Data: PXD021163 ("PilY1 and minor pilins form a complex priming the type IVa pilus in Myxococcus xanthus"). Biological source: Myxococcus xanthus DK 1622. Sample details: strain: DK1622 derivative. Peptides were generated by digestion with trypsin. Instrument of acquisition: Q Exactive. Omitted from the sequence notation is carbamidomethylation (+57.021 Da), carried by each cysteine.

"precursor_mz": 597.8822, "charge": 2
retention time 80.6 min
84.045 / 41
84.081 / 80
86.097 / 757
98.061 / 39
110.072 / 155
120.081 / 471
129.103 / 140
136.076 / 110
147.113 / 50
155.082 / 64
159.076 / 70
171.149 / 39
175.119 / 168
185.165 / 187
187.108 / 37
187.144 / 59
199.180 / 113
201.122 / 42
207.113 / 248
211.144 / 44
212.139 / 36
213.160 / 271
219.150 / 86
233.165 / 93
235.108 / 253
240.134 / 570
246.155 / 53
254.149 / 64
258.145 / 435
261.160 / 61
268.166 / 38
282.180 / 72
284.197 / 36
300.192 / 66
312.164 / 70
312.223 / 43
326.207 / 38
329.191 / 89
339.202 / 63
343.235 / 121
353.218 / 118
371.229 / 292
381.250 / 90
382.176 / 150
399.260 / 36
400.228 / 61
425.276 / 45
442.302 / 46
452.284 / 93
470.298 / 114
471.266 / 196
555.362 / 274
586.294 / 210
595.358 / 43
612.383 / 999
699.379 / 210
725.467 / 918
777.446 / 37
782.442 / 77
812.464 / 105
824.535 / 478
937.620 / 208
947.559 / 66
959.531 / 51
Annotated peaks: [(86.097, "immonium L/I"), (155.082, "internal GP"), (159.076, "b_2"), (175.119, "y_1"), (185.165, "internal VL-CO"), (187.108, "internal SV"), (211.144, "internal PL"), (213.160, "internal VL"), (240.134, "b_3-H2O"), (246.155, "y_2"), (258.145, "b_3"), (268.166, "internal LGP"), (282.180, "internal SVL-H2O"), (284.197, "internal LVA"), (300.192, "internal SVL"), (343.235, "a_4"), (353.218, "b_4-H2O"), (371.229, "b_4"), (381.250, "internal LGPL"), (399.260, "internal SVLV"), (442.302, "a_5"), (452.284, "b_5-H2O"), (470.298, "b_5"), (555.362, "y_5"), (595.358, "y_6-NH3"), (612.383, "y_6"), (725.467, "y_7"), (824.535, "y_8"), (937.620, "y_9")]
Rank 1: ASVLVLGPLVAR
Assignment confidence: near certain
Close rivals: none found
Elemental formula: C55H99N15O14
Calculated monoisotopic mass: 1193.7496 Da
Precursor error: +0.2 ppm
Matched intensity: 64%
Backbone bonds with an ion: 8 of 11
Protein: UDP-N-acetylglucosamine 1-carboxyvinyltransferase (murA, Q1D2Q7)
Residues: 96-107
Residues the ladder does not order: A1-S2, P8-V10